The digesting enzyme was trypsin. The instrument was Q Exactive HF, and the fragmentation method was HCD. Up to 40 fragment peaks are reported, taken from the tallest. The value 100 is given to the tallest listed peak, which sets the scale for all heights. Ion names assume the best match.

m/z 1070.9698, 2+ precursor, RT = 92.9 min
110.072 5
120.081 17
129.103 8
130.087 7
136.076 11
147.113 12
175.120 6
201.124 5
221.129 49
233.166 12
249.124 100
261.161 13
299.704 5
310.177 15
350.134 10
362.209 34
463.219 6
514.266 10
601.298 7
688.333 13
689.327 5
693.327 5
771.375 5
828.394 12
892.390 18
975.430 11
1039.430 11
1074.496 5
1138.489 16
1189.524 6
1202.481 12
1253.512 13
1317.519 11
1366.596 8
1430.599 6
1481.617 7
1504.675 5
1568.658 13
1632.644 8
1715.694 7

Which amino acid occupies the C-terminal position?
K (lysine).

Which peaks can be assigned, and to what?
F immonium at 120.081; y1-H2O at 129.103; y1-NH3 at 130.087; Y immonium at 136.076; y1 at 147.113; a2 at 221.129; int(FI-CO) at 233.166; b2 at 249.124; int(FI) at 261.161; y2 at 310.177; int(FSD) at 350.134; b3 at 362.209; int(IFSD) at 463.219; y4 at 514.266; y5 at 601.298; y6 at 688.333; b6-H2O at 693.327; y8-CH4SO at 828.394; y8 at 892.390; y9-CH4SO at 975.430; y9 at 1039.430; y10-CH4SO at 1138.489; y10 at 1202.481; y11-CH4SO at 1253.512; y11 at 1317.519; y12-CH4SO at 1366.596; y12 at 1430.599; y14-CH4SO at 1568.658; y14 at 1632.644

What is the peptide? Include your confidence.
TFIFSDLDYM(+15.99)GM(+15.99)SSGFYK - 0.99